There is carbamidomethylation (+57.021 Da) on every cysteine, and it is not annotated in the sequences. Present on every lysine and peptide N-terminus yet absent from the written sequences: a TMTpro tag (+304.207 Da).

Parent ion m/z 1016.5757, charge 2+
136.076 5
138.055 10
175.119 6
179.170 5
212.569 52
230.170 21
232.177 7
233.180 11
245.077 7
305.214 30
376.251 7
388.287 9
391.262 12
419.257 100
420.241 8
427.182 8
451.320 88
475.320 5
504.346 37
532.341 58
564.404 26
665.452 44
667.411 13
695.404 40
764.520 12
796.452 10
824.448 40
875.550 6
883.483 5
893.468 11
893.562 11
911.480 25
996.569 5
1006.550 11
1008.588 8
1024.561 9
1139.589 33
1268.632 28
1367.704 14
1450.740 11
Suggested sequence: NIYESLDEVTIK (confident, 99%)
PTMs: only the fixed ones | Molecular formula: C79[13C]14H152N16[15N]4O29 | Explained intensity: 83% | Bond coverage: 11 of 11 | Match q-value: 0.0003 | From protein: Ubiquitin carboxyl-terminal hydrolase 34 (Usp34, A0A8I5ZVK3) | Species: Rattus norvegicus
Matched peaks: 136.076 = Y immonium, 245.077 = internal DE, 305.214 = intact tag, 391.262 = a1, 419.257 = b1, 451.320 = y1, 504.346 = a2, 532.341 = b2, 564.404 = y2, 665.452 = y3, 667.411 = a3, 695.404 = b3, 764.520 = y4, 796.452 = a4, 824.448 = b4, 875.550 = y5-H2O, 883.483 = a5, 893.468 = b5-H2O, 893.562 = y5, 911.480 = b5, 996.569 = a6, 1006.550 = b6-H2O, 1008.588 = y6, 1024.561 = b6, 1139.589 = b7, 1268.632 = b8, 1367.704 = b9, 1450.740 = b10-H2O

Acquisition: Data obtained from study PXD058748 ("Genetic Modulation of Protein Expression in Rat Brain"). This one is from Rattus norvegicus. Sample conditions: material: whole brain. Proteins were cut into peptides with trypsin. Setup: Orbitrap Fusion, HCD.